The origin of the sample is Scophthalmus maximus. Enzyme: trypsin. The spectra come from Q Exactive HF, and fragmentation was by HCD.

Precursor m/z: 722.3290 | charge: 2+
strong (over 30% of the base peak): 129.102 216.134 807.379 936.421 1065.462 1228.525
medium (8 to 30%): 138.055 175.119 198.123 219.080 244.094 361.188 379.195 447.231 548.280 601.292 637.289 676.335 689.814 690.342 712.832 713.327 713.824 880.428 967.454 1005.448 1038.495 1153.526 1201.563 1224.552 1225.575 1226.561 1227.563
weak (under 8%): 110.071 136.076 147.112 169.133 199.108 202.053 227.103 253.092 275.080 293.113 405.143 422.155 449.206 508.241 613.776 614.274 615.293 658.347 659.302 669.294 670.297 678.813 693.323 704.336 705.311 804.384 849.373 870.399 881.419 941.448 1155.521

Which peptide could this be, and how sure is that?
SKYEEMQTSANR (99%)

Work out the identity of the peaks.
  175.119 y1+
  447.231 y4+
  548.280 y5+
  676.335 y6+
  807.379 y7+
  936.421 y8+
  1065.462 y9+
  1228.525 y10+
  678.813 y11++
  216.134 b2+
  379.195 b3+
  508.241 b4+
  637.289 b5+
  670.297 y11-NH3++
  198.123 b2-H2O+
  199.108 b2-NH3+
  361.188 b3-H2O+
  713.327 precursor-H2O++
  713.824 precursor-NH3++
  293.113 internal YE
  422.155 internal YEE
  136.076 imm. Y
Looks chimeric with: AM[Oxidation]ADASSQGNYGVR, 2+, precursor 721.82. Ions: b2+ 219.080, b4+ 405.143, y8+ 880.428, y9+ 967.454, y10+ 1038.495, y11+ 1153.526, y12+ 1224.552